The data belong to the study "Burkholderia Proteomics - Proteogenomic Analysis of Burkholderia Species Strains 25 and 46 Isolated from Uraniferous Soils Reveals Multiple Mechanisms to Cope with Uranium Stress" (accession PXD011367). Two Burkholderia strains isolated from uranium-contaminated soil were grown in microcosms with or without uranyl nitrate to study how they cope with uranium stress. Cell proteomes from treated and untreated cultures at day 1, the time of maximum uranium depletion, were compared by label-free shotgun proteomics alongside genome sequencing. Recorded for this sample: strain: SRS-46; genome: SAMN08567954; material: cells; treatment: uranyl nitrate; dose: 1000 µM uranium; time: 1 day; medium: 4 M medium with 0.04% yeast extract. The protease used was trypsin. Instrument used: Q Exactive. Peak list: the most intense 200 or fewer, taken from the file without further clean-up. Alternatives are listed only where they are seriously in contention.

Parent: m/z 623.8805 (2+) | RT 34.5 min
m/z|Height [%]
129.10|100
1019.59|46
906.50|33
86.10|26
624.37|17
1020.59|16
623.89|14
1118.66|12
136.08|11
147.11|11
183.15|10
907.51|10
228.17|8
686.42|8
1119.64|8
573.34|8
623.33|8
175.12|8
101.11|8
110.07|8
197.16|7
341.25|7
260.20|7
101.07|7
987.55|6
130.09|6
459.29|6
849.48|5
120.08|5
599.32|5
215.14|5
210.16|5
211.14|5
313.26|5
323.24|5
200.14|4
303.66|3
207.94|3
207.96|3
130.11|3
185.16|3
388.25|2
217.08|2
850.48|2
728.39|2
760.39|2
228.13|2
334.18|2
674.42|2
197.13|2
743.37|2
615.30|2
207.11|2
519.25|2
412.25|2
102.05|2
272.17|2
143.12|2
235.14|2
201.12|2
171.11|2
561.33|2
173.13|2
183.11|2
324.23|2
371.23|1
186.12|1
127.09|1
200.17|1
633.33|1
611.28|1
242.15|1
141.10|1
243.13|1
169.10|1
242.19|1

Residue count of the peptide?
Residues: 11.

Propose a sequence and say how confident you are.
KVIGYLNAQLK 0.99

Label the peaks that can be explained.
86.10 = immonium L/I, 101.07 = immonium Q, 101.11 = a1, 129.10 = y1-H2O, 130.09 = y1-NH3, 130.11 = y1-H2O iso1, 136.08 = immonium Y, 143.12 = IG-CO internal, 147.11 = y1, 171.11 = IG internal, 200.14 = LN-CO internal, 200.17 = a2, 210.16 = b2-H2O, 211.14 = b2-NH3, 228.13 = LN internal, 228.17 = b2, 242.15 = QL internal, 242.19 = y2-H2O, 260.20 = y2, 272.17 = b5-H2O++, 313.26 = a3, 323.24 = b3-H2O, 324.23 = b3-NH3, 334.18 = IGY internal, 341.25 = b3, 371.23 = y3-NH3, 388.25 = y3, 459.29 = y4, 561.33 = b5, 573.34 = y5, 674.42 = b6, 686.42 = y6, 849.48 = y7, 850.48 = y7 iso1, 906.50 = y8, 907.51 = y8 iso1, 987.55 = b9, 1019.59 = y9, 1020.59 = y9 iso1, 1118.66 = y10

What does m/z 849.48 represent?
m/z 849.48 is y7: the last 7 residues (YLNAQLK), charge 1+.

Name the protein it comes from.
Bacterioferritin (WT26_02765, A0A1B4PM04, Burkholderia cepacia), residues 6 to 16; it is shared, with other genes numbering 5.